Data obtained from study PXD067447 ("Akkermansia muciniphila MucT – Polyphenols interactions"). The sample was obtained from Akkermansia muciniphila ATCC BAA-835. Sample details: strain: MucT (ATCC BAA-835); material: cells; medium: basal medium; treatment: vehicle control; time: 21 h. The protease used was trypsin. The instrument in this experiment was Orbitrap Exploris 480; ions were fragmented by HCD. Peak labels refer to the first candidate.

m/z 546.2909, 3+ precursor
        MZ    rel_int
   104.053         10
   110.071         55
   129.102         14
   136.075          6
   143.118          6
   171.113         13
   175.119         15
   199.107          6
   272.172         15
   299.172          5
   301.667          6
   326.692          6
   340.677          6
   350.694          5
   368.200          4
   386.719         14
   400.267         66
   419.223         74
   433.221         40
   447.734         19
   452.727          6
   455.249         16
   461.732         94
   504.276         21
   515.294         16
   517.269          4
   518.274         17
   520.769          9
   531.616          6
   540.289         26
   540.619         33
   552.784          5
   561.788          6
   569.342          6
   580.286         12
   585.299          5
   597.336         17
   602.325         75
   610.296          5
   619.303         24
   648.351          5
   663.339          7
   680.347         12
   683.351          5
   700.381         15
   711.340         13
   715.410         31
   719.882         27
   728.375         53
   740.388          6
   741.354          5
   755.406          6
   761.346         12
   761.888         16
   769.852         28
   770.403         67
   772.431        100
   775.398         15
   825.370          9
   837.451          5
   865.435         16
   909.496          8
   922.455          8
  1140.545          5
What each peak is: y1 (175.119), y2 (272.172), y3 (400.267), y4 (515.294), y5 (602.325), y5^2 (301.667), y6 (715.410), y7 (772.431), y7^2 (386.719), y8 (909.496), y8^2 (455.249), y9^2 (520.769), y11^2 (663.339), y12^2 (719.882), y13^2 (770.403), b2 (199.107), b5 (597.336), b5^2 (299.172), b6 (728.375), b7 (865.435), b7^2 (433.221), b8 (922.455), b8^2 (461.732), b9^2 (518.274), b10^2 (561.788), b11^2 (619.303), b12^2 (683.351), y7-NH3 (755.406), y13-NH3^2 (761.888), b8-H2O^2 (452.727), b10-H2O^2 (552.784), b11-H2O^2 (610.296), a2 (171.113), a5 (569.342), a6 (700.381), prec-H2O^3 (540.289), prec-NH3^3 (540.619), M immonium (104.053), H immonium (110.071)
Proposed peptides:
  PTIREMHGLSDKPR (0.99)
PTMs: none | Calculated monoisotopic mass: 1635.8515 Da | Bonds covered: 12 of 13 | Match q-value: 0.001 | Organism: Akkermansia muciniphila | Precursor neutral mass: 1635.851 Da | Specificity: one end was not made by the enzyme | Order not fixed by the main ion series: R4-E5